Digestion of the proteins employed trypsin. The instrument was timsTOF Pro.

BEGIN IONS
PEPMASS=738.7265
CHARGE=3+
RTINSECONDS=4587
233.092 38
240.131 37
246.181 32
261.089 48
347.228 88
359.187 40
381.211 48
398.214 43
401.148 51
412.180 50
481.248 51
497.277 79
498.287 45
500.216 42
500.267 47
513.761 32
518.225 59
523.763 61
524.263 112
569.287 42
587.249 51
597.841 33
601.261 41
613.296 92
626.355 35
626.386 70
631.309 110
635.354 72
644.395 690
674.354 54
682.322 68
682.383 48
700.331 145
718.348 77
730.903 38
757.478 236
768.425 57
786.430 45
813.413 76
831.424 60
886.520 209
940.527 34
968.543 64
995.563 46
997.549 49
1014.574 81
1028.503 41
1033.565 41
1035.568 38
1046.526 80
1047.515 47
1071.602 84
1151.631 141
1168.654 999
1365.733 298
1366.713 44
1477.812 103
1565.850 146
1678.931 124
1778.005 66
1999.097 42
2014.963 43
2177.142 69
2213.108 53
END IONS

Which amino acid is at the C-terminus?
Lysine, K.

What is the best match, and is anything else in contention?
MEGTVLSLNTPGQELPTVTVK
Match confidence: 99%

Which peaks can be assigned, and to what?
[(233.092, "a2"), (246.181, "y2"), (261.089, "b2"), (347.228, "y3"), (401.148, "b4-H2O"), (412.180, "int PGQE"), (498.287, "int PTVTV"), (500.216, "b5-H2O"), (518.225, "b5"), (613.296, "b6-H2O"), (626.355, "y12-H2O++"), (626.386, "y6-H2O"), (631.309, "b6"), (635.354, "y12++"), (644.395, "y6"), (700.331, "b7-H2O"), (718.348, "b7"), (757.478, "y7"), (813.413, "b8-H2O"), (831.424, "b8"), (886.520, "y8"), (940.527, "y18-NH3++"), (968.543, "y19-H2O++"), (997.549, "y9-NH3"), (1014.574, "y9"), (1028.503, "b10-H2O"), (1046.526, "b10"), (1071.602, "y10"), (1151.631, "y11-NH3"), (1168.654, "y11"), (1365.733, "y13-H2O"), (1366.713, "y13-NH3"), (1565.850, "y15-H2O"), (1678.931, "y16-H2O"), (1778.005, "y17-H2O")]

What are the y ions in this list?
y2, y3, y6, y7, y8, y9, y10, y11 and y12.

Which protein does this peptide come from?
Sex hormone-binding globulin (shbg, Q2WFI5, Oncorhynchus mykiss), residues 260 to 280.

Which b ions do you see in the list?
b2, b5, b6, b7, b8 and b10.

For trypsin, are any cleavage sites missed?
Zero.